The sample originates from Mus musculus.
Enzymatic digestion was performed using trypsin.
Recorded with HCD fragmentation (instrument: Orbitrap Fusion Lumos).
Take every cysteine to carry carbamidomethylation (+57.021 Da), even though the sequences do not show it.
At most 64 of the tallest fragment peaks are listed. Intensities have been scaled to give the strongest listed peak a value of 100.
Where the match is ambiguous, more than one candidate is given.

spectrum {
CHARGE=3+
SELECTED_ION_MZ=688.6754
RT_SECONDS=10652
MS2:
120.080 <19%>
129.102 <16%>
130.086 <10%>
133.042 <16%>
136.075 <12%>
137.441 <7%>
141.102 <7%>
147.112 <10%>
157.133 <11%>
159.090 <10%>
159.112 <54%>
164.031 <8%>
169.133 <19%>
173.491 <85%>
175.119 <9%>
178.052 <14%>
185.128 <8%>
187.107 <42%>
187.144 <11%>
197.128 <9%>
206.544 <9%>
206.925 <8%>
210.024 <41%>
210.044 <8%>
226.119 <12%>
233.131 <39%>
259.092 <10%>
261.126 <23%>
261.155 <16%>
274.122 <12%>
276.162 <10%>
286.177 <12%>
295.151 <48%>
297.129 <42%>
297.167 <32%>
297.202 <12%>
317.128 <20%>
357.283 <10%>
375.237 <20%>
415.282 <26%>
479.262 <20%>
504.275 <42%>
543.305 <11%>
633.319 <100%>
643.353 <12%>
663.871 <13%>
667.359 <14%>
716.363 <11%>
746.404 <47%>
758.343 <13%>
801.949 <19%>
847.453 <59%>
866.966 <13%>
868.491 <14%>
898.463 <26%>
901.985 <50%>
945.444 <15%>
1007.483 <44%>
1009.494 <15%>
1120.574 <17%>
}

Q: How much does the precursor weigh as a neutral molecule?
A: From (m/z − 1.00728) × 3 we get 2063.004 Da.

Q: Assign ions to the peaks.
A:
633.319  y5
847.453  y7
159.112  a2
746.404  y6
1007.483  y8
504.275  y4
187.107  b2
375.237  y3
317.128  internal VGC
1120.574  y9
133.042  imm C(cam)
286.177  b3
175.119  y1

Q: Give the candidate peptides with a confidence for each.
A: SVVGCIQAELCTIEEVTR, 0.99

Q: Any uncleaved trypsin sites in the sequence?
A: Count: 0.